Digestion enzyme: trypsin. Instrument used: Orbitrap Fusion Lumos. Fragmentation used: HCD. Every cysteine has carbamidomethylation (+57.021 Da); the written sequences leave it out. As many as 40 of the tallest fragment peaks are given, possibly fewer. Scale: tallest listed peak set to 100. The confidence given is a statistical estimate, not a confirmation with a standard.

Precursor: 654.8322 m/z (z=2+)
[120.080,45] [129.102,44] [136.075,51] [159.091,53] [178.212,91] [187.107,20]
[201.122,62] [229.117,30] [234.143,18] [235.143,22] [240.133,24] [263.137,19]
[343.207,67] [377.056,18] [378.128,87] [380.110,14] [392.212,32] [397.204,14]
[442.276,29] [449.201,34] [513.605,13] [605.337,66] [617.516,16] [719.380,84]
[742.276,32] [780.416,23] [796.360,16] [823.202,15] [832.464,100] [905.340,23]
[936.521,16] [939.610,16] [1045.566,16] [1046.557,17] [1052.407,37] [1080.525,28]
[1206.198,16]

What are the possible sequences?
FDDVLNYVPAR [almost certain]

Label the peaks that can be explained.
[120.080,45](imm(F)) [129.102,44](none) [136.075,51](imm(Y)) [159.091,53](none) [178.212,91](none) [187.107,20](none)
[201.122,62](none) [229.117,30](none) [234.143,18](none) [235.143,22](int(YV-CO)) [240.133,24](none) [263.137,19](int(YV))
[343.207,67](y3+) [377.056,18](none) [378.128,87](b3+) [380.110,14](none) [392.212,32](none) [397.204,14](none)
[442.276,29](y4+) [449.201,34](none) [513.605,13](none) [605.337,66](y5+) [617.516,16](none) [719.380,84](y6+)
[742.276,32](none) [780.416,23](none) [796.360,16](none) [823.202,15](none) [832.464,100](y7+) [905.340,23](none)
[936.521,16](none) [939.610,16](none) [1045.566,16](none) [1046.557,17](y9+) [1052.407,37](none) [1080.525,28](none)
[1206.198,16](none)

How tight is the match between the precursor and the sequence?
Using the theoretical m/z of 654.8328, one obtains an error of -0.9 ppm.

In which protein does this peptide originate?
Cobalamin biosynthesis protein CobD (cobD, A0R0A0), residues 191 to 201.

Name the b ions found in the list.
b3.

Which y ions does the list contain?
y3, y4, y5, y6, y7 and y9.